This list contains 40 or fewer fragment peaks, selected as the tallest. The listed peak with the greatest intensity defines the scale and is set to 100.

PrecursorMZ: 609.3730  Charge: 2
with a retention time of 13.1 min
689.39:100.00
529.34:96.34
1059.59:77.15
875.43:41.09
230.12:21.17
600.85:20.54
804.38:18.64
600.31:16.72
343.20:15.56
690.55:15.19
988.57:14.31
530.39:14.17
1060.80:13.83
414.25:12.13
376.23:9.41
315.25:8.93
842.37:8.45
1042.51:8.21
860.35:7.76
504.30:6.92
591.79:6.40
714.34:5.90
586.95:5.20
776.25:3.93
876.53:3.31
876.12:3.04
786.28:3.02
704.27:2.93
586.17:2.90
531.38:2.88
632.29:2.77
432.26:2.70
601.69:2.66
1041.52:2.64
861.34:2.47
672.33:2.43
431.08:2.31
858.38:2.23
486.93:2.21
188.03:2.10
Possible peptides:
  [+229.1629]-IADGQQK[+229.1629] | 0.99
PTMs: a TMT 6/10/11-plex tag on the N-terminus and a TMT 6/10/11-plex tag on K7
Chemical formula: C47[13C]8H94N12[15N]2O16
Theoretical neutral mass: 1216.7181 Da
Error: +10.9 ppm
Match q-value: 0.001
Organism: Escherichia coli
Order taken from the database: none
Annotated peaks: 315.25 is a1+, 343.20 is b1+, 376.23 is y1+, 414.25 is b2+, 504.30 is y2+, 529.34 is b3+, 530.39 is b3+ isotope, 586.17 is b4+, 600.31 is parent-H2O++, 632.29 is y3+, 672.33 is y4-NH3+, 689.39 is y4+, 690.55 is y4+ isotope, 714.34 is b5+, 804.38 is y5+, 842.37 is b6+, 858.38 is y6-NH3+, 875.43 is y6+

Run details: The sample under study is from Escherichia coli. Sample conditions: strain: DH5-alpha; material: cell lysate digest; medium: LB broth. Cleaved with trypsin. Instrument used: Orbitrap Fusion. Fragmentation used: CID. MS2 resolution: low (0.5 m/z tolerance).